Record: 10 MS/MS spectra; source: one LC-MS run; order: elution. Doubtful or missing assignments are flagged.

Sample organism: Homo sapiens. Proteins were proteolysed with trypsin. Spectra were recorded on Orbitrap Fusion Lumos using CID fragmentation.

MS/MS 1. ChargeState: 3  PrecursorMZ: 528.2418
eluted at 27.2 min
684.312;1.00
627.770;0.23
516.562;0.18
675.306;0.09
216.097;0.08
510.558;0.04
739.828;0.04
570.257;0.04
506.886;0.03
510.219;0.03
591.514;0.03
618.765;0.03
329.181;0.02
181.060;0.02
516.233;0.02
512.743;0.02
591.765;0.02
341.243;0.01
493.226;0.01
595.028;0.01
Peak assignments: y(9)²⁺ at 512.743, y(10)²⁺ at 570.257, y(11)²⁺ at 627.770, y(12)²⁺ at 684.312, b(2) at 216.097, b(3) at 329.181, y(11)-H2O²⁺ at 618.765, y(12)-H2O²⁺ at 675.306, y(13)-NH3²⁺ at 739.828
Best match: SQLDDQSAETHSHK (90%)

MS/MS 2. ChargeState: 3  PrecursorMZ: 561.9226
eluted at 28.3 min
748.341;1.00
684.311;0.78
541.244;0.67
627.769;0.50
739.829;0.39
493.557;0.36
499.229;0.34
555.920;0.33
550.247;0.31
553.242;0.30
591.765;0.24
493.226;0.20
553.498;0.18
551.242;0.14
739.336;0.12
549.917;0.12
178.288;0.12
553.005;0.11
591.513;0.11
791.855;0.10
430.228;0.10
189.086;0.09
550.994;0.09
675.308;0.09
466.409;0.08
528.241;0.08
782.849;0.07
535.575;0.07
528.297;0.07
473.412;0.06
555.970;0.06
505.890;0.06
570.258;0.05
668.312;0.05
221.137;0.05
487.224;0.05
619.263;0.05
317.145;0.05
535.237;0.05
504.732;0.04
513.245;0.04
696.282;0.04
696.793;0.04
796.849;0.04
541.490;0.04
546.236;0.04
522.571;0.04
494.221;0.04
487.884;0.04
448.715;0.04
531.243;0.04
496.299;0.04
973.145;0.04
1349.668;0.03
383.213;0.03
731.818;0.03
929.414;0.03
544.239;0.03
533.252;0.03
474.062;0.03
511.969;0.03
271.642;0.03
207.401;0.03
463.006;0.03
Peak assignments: y(8)²⁺ at 448.715, y(10)²⁺ at 570.258, y(11)²⁺ at 627.769, y(12)²⁺ at 684.311, y(13)²⁺ at 748.341, y(13)³⁺ at 499.229, y(14)²⁺ at 791.855, y(14)³⁺ at 528.241, b(2) at 189.086, b(3) at 317.145, b(4) at 430.228, y(12)-H2O²⁺ at 675.308, y(13)-H2O²⁺ at 739.336, y(13)-NH3²⁺ at 739.829, y(14)-H2O²⁺ at 782.849, p-H2O³⁺ at 555.920
Best match: TSQLDDQSAETHSHK (85%)

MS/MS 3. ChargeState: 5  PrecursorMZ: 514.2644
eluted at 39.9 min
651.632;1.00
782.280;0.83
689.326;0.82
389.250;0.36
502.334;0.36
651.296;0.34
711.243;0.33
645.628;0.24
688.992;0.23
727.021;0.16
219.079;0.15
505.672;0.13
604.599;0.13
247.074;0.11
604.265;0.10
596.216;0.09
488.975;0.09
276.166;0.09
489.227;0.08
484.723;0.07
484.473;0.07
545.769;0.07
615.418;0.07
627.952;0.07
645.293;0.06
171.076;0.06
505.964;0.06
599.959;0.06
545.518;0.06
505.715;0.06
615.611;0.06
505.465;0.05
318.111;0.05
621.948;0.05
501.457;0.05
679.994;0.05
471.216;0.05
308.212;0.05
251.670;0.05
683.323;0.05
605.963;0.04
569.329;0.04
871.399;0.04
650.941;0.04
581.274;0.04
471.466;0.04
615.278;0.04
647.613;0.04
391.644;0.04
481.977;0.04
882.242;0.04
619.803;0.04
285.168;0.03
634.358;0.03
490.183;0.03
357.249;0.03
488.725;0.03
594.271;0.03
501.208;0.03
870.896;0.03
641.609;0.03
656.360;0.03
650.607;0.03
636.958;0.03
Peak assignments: y(2) at 276.166, y(3) at 389.250, y(4) at 502.334, y(4)²⁺ at 251.670, y(5) at 615.418, y(5)²⁺ at 308.212, b(16)³⁺ at 651.296, b(17)³⁺ at 688.992, b(16)³⁺ iso1 at 651.632, b(17)³⁺ iso1 at 689.326
Best match: RFNQPSDRHPEHYDTAILLTR with an M+1 precursor (25%)

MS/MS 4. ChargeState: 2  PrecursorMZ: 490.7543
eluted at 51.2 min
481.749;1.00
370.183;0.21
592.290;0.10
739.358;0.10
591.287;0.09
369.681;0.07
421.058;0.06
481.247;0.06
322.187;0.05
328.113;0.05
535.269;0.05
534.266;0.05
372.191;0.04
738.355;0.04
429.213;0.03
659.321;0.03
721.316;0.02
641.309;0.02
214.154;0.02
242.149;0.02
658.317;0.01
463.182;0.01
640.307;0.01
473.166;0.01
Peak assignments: y(2) at 322.187, y(4) at 534.266, y(5) at 591.287, y(6) at 738.355, y(6)²⁺ at 369.681, b(2) at 242.149, b(6) at 658.317, b(3)-NH3 at 372.191, b(4)-NH3 at 429.213, b(6)-H2O at 640.307, a(2) at 214.154, p-H2O²⁺ at 481.247, y(6)²⁺ iso1 at 370.183, p-H2O²⁺ iso1 at 481.749, y(4) iso1 at 535.269, y(5) iso1 at 592.290, b(6)-H2O iso1 at 641.309, b(6) iso1 at 659.321, y(6) iso1 at 739.358
Best match: QIFGPDFR with an M+1 precursor (98%)

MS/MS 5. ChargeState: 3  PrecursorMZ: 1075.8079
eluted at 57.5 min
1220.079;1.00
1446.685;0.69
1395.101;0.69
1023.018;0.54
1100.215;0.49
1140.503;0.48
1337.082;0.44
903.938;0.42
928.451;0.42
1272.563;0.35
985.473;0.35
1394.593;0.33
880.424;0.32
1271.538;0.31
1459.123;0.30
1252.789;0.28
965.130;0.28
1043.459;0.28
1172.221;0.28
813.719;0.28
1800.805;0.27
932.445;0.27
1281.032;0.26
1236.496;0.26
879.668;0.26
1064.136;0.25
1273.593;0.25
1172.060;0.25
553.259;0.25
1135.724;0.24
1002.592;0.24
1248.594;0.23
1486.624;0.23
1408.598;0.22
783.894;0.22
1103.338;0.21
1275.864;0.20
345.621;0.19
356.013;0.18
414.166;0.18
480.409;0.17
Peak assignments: y(5) at 553.259, y(10) at 1140.503, y(11) at 1271.538, y(12) at 1408.598, y(26)²⁺ at 1486.624, b(8) at 985.473, b(11) at 1272.563, b(18)²⁺ at 1043.459, b(23)²⁺ at 1337.082, b(24)²⁺ at 1394.593, b(16)-NH3 at 1800.805, b(24)²⁺ iso1 at 1395.101
Best match: RPDIQYPDATDEDITSHMESEELN(deam)GAYK (85%)

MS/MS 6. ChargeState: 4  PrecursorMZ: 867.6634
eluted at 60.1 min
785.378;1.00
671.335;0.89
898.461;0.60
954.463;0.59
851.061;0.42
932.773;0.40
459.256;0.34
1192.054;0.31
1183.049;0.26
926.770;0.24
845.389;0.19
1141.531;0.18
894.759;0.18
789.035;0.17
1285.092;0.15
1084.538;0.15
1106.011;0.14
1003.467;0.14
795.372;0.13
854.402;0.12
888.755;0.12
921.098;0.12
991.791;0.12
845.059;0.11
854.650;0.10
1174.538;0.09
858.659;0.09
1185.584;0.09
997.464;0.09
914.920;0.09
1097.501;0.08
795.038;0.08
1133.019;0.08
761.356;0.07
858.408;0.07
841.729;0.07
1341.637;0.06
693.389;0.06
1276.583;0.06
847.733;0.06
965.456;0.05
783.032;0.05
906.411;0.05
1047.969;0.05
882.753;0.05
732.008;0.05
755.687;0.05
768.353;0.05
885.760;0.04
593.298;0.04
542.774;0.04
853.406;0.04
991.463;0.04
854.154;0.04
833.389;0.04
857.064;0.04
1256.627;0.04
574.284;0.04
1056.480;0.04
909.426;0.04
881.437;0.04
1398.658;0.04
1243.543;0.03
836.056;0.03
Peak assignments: y(4) at 459.256, y(5) at 574.284, y(6) at 671.335, y(7) at 785.378, y(8) at 898.461, y(9) at 1084.538, y(9)²⁺ at 542.774, y(10) at 1185.584, y(10)²⁺ at 593.298, y(11) at 1256.627, b(15)²⁺ at 833.389, b(16)²⁺ at 914.920, b(19)²⁺ at 1056.480, b(20)²⁺ at 1106.011, b(21)²⁺ at 1141.531, b(21)³⁺ at 761.356, b(22)²⁺ at 1192.054, b(22)³⁺ at 795.038, b(23)²⁺ at 1285.092, b(23)³⁺ at 857.064, b(24)²⁺ at 1341.637, b(24)³⁺ at 894.759, b(25)²⁺ at 1398.658, b(25)³⁺ at 932.773, b(27)³⁺ at 1003.467, y(7)-NH3 at 768.353, y(8)-NH3 at 881.437, b(12)-NH3 at 1243.543, b(16)-NH3²⁺ at 906.411, b(19)-NH3²⁺ at 1047.969, b(20)-NH3²⁺ at 1097.501, b(21)-NH3²⁺ at 1133.019, b(22)-H2O²⁺ at 1183.049, b(23)-NH3²⁺ at 1276.583, b(22)³⁺ iso1 at 795.372
Best match: QADSGSSEEKQLYNKYPDAVATWLNPDPSQK with an M+1 precursor (90%)

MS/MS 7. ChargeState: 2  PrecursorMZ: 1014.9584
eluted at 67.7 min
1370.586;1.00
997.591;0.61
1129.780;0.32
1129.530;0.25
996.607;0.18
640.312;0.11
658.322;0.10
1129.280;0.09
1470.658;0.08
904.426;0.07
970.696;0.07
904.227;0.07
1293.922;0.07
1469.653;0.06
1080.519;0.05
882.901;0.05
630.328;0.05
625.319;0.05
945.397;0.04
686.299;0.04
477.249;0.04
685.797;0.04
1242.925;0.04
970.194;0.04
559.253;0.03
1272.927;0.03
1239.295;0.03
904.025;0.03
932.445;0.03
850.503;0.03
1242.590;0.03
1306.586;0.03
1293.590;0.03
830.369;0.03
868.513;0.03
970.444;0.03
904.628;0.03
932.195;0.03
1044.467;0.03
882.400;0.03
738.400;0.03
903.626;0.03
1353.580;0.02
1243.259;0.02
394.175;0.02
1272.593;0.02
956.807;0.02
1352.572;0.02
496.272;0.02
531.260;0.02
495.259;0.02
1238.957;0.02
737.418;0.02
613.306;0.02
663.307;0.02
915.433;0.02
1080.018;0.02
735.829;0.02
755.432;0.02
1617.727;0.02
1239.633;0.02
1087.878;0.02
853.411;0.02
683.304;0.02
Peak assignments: y(6) at 683.304, y(7) at 830.369, y(8) at 945.397, y(9) at 1044.467, y(12) at 1370.586, y(12)²⁺ at 685.797, y(13) at 1469.653, y(15)²⁺ at 882.400, b(4) at 559.253, b(5) at 658.322, y(12)-CH4SO at 1306.586, y(12)-H2O at 1352.572, b(3)-H2O at 394.175, b(5)-H2O at 640.312, a(4) at 531.260, a(5) at 630.328, int. TFFV at 495.259, y(12)²⁺ iso1 at 686.299, y(15)²⁺ iso1 at 882.901, y(12)-H2O iso1 at 1353.580, y(13) iso1 at 1470.658
Best match: YTFFVPNDVDFSM(ox)QSSK with an M+1 precursor (90%)

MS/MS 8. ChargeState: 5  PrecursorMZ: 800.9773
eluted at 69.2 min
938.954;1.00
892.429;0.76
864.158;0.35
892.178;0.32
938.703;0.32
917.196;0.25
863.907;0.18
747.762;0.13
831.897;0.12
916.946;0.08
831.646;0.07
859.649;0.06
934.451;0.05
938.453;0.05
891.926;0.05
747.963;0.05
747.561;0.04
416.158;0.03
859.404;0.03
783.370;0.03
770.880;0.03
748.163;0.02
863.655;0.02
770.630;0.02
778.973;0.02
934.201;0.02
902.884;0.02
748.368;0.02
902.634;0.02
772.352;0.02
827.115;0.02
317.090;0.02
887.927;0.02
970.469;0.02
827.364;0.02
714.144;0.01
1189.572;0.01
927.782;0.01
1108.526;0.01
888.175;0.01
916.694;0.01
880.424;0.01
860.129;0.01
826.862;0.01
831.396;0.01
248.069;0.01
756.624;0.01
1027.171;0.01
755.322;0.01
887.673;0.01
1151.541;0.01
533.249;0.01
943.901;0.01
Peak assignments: y(4) at 533.249, y(6) at 748.368, y(13)²⁺ at 772.352, y(19)²⁺ at 1108.526, b(2) at 248.069, b(17)²⁺ at 891.926, b(3)-H2O at 317.090, b(4)-H2O at 416.158, b(17)²⁺ iso1 at 892.429
Best match: SC(cam)SVIEDEGLQAAHTLAHELGHVLSMPHDDSKPC(cam)TR with an M+3 precursor (60%)

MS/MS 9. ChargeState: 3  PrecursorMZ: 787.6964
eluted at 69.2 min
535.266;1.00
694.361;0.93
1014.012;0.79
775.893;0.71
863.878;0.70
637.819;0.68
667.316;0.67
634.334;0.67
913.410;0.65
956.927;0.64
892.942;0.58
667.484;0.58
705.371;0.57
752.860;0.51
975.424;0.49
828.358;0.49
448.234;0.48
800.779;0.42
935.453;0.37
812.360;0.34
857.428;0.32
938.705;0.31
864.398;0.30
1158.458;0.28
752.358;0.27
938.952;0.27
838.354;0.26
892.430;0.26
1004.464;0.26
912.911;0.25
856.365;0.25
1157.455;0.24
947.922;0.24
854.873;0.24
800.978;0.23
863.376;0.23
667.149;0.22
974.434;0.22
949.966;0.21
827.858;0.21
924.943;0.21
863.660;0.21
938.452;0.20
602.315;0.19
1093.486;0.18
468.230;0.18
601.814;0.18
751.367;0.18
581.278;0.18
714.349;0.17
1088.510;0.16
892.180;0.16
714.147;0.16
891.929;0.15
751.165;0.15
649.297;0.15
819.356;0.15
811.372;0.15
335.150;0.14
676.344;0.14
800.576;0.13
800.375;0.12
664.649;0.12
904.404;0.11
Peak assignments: y(2) at 335.150, y(3) at 448.234, y(4) at 535.266, y(5) at 634.334, y(6) at 705.371, y(11)²⁺ at 601.814, y(14)²⁺ at 752.358, b(8) at 856.365, b(11) at 1157.455, b(8)-H2O at 838.354, y(11)²⁺ iso1 at 602.315, y(14)²⁺ iso1 at 752.860, b(11) iso1 at 1158.458
Best match: GC(cam)FFSGTVN(deam)GEPESLAAVSLC(cam)R with an M+2 precursor (90%)

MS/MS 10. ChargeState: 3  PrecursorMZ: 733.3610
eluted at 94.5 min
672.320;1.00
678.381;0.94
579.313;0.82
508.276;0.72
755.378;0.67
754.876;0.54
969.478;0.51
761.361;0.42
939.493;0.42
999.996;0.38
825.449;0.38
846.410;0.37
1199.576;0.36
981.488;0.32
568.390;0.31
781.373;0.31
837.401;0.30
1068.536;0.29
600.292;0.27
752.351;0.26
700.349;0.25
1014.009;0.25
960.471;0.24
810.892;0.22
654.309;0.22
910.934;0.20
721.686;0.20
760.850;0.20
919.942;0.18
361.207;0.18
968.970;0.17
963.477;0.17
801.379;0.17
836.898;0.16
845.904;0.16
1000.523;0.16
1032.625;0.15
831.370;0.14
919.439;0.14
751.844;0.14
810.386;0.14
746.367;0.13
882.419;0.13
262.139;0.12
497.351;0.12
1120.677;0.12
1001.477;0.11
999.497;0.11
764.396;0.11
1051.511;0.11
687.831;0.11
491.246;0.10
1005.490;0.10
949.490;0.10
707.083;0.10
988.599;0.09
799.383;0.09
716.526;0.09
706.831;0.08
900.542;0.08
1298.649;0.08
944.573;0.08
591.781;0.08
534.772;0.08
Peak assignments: no assignments
Best match: no confident match